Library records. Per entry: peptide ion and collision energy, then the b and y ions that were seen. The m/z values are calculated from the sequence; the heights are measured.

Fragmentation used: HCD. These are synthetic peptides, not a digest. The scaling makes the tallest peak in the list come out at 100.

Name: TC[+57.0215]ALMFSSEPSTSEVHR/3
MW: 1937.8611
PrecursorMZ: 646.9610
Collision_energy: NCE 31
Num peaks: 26
175.119 9 y1+
262.086 19 b2+
312.178 5 y2+
333.123 28 b3+
364.688 2 y6++
408.204 2 y7++
411.246 6 y3+
446.207 11 b4+
456.730 47 y8++
540.289 5 y4+
564.768 1 y10++
577.247 9 b5+
608.284 4 y11++
627.321 12 y5+
681.818 13 y12++
724.316 5 b6+
728.369 14 y6+
747.338 9 y13++
803.880 4 y14++
815.401 20 y7+
839.399 5 y15++
912.453 100 y8+
1041.496 6 y9+
1128.528 9 y10+
1215.560 11 y11+
1362.628 4 y12+

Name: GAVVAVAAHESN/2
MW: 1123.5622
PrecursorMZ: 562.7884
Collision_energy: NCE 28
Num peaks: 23
129.066 4 b2+
133.061 16 y1+
220.093 4 y2+
228.134 100 b3+
327.203 32 b4+
349.135 2 y3+
364.172 3 y7++
398.240 43 b5+
449.225 6 y9++
486.194 22 y4+
497.308 12 b6+
498.759 2 y10++
557.231 26 y5+
568.345 6 b7+
628.269 50 y6+
639.382 2 b8+
727.337 62 y7+
776.441 2 b9+
798.374 100 y8+
897.442 45 y9+
905.484 5 b10+
992.516 12 b11+
996.511 3 y10+

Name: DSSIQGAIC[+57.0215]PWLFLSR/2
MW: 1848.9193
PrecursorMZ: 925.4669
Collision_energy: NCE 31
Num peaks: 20
175.119 17 y1+
203.066 7 b2+
262.151 14 y2+
290.098 21 b3+
375.235 15 y3+
403.182 10 b4+
522.303 31 y4+
531.241 5 b5+
539.779 4 y8++
588.262 4 b6+
635.388 10 y5+
659.299 12 b7+
772.384 4 b8+
821.467 3 y6+
918.520 84 y7+
1078.550 100 y8+
1191.634 63 y9+
1262.671 25 y10+
1319.693 94 y11+
1447.751 46 y12+

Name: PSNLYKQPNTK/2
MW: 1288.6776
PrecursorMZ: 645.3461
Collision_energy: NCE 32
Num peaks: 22
147.113 24 y1+
185.092 20 b2+
248.160 23 y2+
299.135 73 b3+
362.203 9 y3+
412.219 40 b4+
459.256 100 y4+
496.282 4 y8++
521.769 6 b9++
553.304 20 y9++
572.293 5 b10++
575.282 19 b5+
587.315 20 y5+
596.820 48 y10++
703.377 8 b6+
715.410 39 y6+
831.436 18 b7+
878.473 67 y7+
991.557 17 y8+
1105.600 13 y9+
1143.579 4 b10+
1192.632 15 y10+

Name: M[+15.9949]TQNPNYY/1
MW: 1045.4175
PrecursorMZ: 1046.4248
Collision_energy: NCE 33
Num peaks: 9
249.090 34 b2+
345.145 20 y2+
377.149 36 b3+
459.187 8 y3+
491.192 53 b4+
556.240 100 y4+
588.245 10 b5+
670.283 11 y5+
865.351 12 b7+

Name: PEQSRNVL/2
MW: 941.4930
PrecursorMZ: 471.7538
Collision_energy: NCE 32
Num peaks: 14
132.102 7 y1+
227.103 35 b2+
231.170 2 y2+
299.651 4 b5++
355.161 7 b3+
356.672 33 b6++
406.206 15 b7++
501.314 4 y4+
588.346 31 y5+
598.294 4 b5+
712.337 20 b6+
716.405 97 y6+
811.406 7 b7+
845.448 100 y7+